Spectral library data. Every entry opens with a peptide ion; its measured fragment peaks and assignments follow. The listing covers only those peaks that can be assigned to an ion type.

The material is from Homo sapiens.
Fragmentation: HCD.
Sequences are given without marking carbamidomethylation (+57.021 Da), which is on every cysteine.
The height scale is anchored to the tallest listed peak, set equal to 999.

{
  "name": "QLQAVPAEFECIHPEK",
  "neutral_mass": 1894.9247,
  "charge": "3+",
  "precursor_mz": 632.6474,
  "peak_list": {"101.071": [326, "a1"], "102.055": [232, "immonium E"], "110.071": [199, "immonium H"], "120.081": [717, "immonium F"], "129.102": [177, "y1-H2O"], "130.086": [151, "y1-NH3"], "133.043": [165, "immonium C(cam)"], "141.102": [265, "internal PA-CO"], "147.113": [315, "y1"], "169.097": [365, "internal PA"], "169.133": [232, "internal VP-CO"], "197.128": [414, "internal VP"], "200.103": [166, "internal QA"], "214.154": [395, "a2"], "224.139": [135, "b2-H2O"], "225.123": [206, "b2-NH3"], "227.102": [108, "internal PE"], "242.149": [305, "b2"], "276.154": [93, "y2"], "298.139": [378, "internal PAE"], "299.170": [239, "internal QAV"], "352.196": [108, "b3-H2O"], "353.181": [999, "b3-NH3"], "373.207": [783, "y3"], "423.235": [258, "b4-H2O"], "424.217": [461, "b4-NH3"], "441.245": [128, "b4"], "492.255": [121, "y4-H2O"], "510.267": [156, "y4"], "522.302": [441, "b5-H2O"], "530.251": [119, "y8++"], "540.311": [97, "b5"], "574.251": [91, "internal PAEFE"], "669.809": [95, "y11-H2O++"], "678.814": [952, "y11++"], "728.349": [110, "y12++"], "783.375": [287, "y6"], "819.438": [173, "b8-H2O"], "912.420": [259, "y7"], "1059.489": [255, "y8"], "1188.536": [170, "y9"], "1259.570": [124, "y10"], "1356.623": [197, "y11"]}
}
Reliability: 0.99

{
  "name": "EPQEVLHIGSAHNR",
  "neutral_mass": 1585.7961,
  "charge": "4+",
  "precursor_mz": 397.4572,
  "peak_list": {"110.072": [539, "immonium H"], "175.120": [177, "y1"], "209.093": [652, "b2-H2O"], "213.615": [236, "y3++"], "223.156": [278, "internal LH-CO"], "249.134": [83, "y4++"], "251.151": [407, "internal LH"], "258.109": [76, "internal QE"], "289.163": [293, "y2"], "292.650": [92, "y5++"], "297.824": [434, "y8+++"], "312.156": [81, "y6-H2O++"], "321.161": [367, "y6++"], "335.519": [268, "y9+++"], "337.151": [263, "b3-H2O"], "350.220": [67, "internal VLH"], "365.198": [179, "y13++++"], "365.447": [77, "y13++++ isotope"], "368.542": [144, "y10+++"], "377.703": [420, "y7++"], "426.223": [301, "y3"], "446.233": [728, "y8++"], "497.261": [122, "y4"], "502.776": [265, "y9++"], "552.310": [93, "y10++"], "584.292": [160, "y5"], "624.289": [66, "y6-NH3"], "641.314": [999, "y6"], "754.398": [434, "y7"]}
}
Reliability: 0.99

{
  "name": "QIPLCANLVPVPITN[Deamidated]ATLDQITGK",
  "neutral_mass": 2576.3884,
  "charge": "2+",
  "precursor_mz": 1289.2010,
  "peak_list": {"299.171": [19, "internal ANL"], "305.180": [38, "y3"], "322.174": [40, "b3-NH3"], "346.117": [48, "internal CAN"], "371.175": [87, "internal PLC"], "407.265": [23, "internal PVPI"], "435.260": [50, "b4-NH3"], "442.212": [33, "internal PLCA"], "452.286": [31, "b4"], "459.203": [29, "internal LCAN"], "546.323": [40, "y5"], "556.254": [238, "internal PLCAN"], "595.291": [81, "b5-NH3"], "661.349": [50, "y6"], "666.326": [54, "b6-NH3"], "669.339": [166, "internal PLCANL"], "774.431": [22, "y7"], "780.373": [79, "b7-NH3"], "875.480": [28, "y8"], "893.453": [701, "b8-NH3"], "946.524": [54, "y9"], "992.526": [13, "b9-NH3"], "1061.543": [21, "y10"], "1162.597": [53, "y11"], "1372.731": [266, "y13"], "1471.803": [11, "y14"], "1550.842": [28, "y15-H2O"], "1568.853": [999, "y15"], "1667.924": [151, "y16"], "1780.997": [26, "y17"], "1895.053": [27, "y18"]}
}
Reliability: 0.99